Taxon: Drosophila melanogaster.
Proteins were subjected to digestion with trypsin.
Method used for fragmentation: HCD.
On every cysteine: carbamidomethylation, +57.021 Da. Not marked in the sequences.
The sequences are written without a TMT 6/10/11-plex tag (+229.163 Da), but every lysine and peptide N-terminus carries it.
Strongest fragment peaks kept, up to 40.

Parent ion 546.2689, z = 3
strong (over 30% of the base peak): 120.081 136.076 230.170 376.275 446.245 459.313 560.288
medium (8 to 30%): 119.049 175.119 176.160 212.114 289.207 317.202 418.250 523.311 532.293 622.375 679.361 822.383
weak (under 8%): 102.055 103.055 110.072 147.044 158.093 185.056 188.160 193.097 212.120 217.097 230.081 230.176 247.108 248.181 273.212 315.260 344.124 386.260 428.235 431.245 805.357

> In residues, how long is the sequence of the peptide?
Peptide length = 9 residues.

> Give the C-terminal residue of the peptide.
K, that is, lysine.

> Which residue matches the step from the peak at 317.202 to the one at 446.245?
The difference is 129.043, which corresponds to glutamate (E), residue mass 129.043.

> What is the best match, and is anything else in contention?
SENFDEYM(+15.99)K
Posterior probability: 0.99

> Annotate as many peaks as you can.
* 102.055 = immonium E
* 120.081 = immonium F
* 136.076 = immonium Y
* 230.170 = tag ion
* 289.207 = a1+
* 317.202 = b1+
* 376.275 = y1+
* 418.250 = a2+
* 428.235 = b2-H2O+
* 446.245 = b2+
* 459.313 = y2-CH4SO+
* 523.311 = y2+
* 532.293 = a3+
* 560.288 = b3+
* 622.375 = y3-CH4SO+
* 805.357 = b5-NH3+
* 822.383 = b5+